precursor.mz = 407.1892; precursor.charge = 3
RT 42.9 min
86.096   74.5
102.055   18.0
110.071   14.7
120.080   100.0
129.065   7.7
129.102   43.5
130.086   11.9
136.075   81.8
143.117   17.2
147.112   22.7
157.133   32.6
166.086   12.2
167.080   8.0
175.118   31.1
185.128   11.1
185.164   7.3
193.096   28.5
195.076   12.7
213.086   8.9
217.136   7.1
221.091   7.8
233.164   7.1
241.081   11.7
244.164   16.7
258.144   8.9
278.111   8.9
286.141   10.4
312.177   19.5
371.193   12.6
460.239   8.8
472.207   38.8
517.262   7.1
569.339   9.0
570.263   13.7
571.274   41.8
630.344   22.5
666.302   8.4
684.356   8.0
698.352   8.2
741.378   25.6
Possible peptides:
1) EEGYGLVC(cam)HR | 99%
Mods: carbamidomethylation on C8 | Cleavages seen: 6 of 9 | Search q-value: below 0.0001 | Measured neutral mass: 1218.546 Da | Order not shown by the fragments: E1-Y4
Peaks accounted for:
86.096   74.5 "L/I immonium"
102.055   18.0 "a1"
110.071   14.7 "H immonium"
120.080   100.0 "none"
129.065   7.7 "none"
129.102   43.5 "none"
130.086   11.9 "none"
136.075   81.8 "Y immonium"
143.117   17.2 "none"
147.112   22.7 "none"
157.133   32.6 "none"
166.086   12.2 "none"
167.080   8.0 "none"
175.118   31.1 "y1"
185.128   11.1 "none"
185.164   7.3 "none"
193.096   28.5 "internal-GY-28"
195.076   12.7 "none"
213.086   8.9 "none"
217.136   7.1 "none"
221.091   7.8 "internal-GY"
233.164   7.1 "none"
241.081   11.7 "b2-18"
244.164   16.7 "none"
258.144   8.9 "none"
278.111   8.9 "internal-GYG"
286.141   10.4 "y4^2"
312.177   19.5 "y2"
371.193   12.6 "y6^2"
460.239   8.8 "none"
472.207   38.8 "y3"
517.262   7.1 "none"
569.339   9.0 "none"
570.263   13.7 "none"
571.274   41.8 "y4"
630.344   22.5 "none"
666.302   8.4 "none"
684.356   8.0 "y5"
698.352   8.2 "none"
741.378   25.6 "y6"

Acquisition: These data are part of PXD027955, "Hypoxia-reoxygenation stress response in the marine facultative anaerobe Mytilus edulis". The sample was prepared from Mytilus edulis. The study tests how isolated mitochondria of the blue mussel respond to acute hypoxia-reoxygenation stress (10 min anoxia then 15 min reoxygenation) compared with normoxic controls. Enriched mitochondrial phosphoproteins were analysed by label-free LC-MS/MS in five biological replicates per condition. Sample details: material: digestive gland mitochondria; extract: phosphoprotein enrichment; treatment: normoxic control. Digestion protease: trypsin. Spectra from Q Exactive.